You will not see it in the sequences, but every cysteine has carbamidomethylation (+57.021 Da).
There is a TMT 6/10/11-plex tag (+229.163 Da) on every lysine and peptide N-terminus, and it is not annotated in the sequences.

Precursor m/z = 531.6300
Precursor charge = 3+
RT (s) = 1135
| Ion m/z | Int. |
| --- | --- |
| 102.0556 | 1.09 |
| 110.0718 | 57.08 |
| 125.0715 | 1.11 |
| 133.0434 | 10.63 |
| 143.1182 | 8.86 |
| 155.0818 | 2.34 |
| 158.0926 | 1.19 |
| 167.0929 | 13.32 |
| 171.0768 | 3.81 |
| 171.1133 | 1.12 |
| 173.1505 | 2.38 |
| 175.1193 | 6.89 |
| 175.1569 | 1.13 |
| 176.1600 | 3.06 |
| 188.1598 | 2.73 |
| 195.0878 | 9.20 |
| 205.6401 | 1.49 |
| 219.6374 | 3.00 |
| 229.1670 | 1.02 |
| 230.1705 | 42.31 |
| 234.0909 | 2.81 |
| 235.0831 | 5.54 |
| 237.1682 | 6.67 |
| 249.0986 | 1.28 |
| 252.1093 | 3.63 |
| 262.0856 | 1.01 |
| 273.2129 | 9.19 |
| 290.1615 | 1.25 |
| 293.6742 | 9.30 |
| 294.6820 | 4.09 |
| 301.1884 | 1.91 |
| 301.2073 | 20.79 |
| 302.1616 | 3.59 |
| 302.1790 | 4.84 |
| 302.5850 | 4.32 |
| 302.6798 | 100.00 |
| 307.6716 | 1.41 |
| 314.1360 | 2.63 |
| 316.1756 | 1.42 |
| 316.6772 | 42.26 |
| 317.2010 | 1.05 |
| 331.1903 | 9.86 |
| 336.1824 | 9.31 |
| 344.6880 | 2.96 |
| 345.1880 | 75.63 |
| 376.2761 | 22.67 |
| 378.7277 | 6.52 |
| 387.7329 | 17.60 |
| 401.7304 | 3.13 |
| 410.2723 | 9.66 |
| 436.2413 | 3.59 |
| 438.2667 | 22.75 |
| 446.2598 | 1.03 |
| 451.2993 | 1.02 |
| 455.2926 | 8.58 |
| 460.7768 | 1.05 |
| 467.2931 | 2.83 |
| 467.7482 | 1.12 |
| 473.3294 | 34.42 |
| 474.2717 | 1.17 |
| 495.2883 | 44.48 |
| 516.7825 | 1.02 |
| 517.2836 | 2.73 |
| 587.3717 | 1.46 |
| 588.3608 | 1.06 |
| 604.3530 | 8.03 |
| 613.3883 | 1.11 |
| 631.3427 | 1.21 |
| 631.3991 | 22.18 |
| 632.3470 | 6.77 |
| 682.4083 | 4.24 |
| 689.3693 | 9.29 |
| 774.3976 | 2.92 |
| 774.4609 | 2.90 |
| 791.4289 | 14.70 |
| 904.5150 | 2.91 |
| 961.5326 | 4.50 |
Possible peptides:
1) AHGHGICTGPK (confidence 50%)
2) AHGHGLCTGPK (confidence 50%)
Peak annotations (first sequence):
* 376.28 = y(1)
* 473.33 = y(2)
* 237.17 = y(2)++
* 631.40 = y(4)
* 791.43 = y(5)
* 904.52 = y(6)
* 961.53 = y(7)
* 301.21 = b(1)
* 438.27 = b(2)
* 219.64 = b(2)++
* 495.29 = b(3)
* 632.35 = b(4)
* 316.68 = b(4)++
* 689.37 = b(5)
* 345.19 = b(5)++
* 401.73 = b(6)++
* 613.39 = y(4)-H2O
* 774.40 = y(5)-NH3
* 307.67 = b(4)-H2O++
* 336.18 = b(5)-H2O++
* 273.21 = a(1)
* 410.27 = a(2)
* 467.29 = a(3)
* 604.35 = a(4)
* 143.12 = internal GI-CO
* 155.08 = internal GP
* 167.09 = internal HG-CO
* 171.11 = internal GI
* 195.09 = internal HG
* 234.09 = internal CT-CO
* 252.11 = internal GHG
* 262.09 = internal CT
* 110.07 = immonium H
* 133.04 = immonium C(cam)
* 230.17 = intact tag

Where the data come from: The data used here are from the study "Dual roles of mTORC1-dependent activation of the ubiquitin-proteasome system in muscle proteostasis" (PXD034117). Origin (species): Mus musculus. Conditions of this sample: material: skeletal muscle. Cleavage enzyme: trypsin. The mass spectrometer used for acquisition was Q Exactive HF.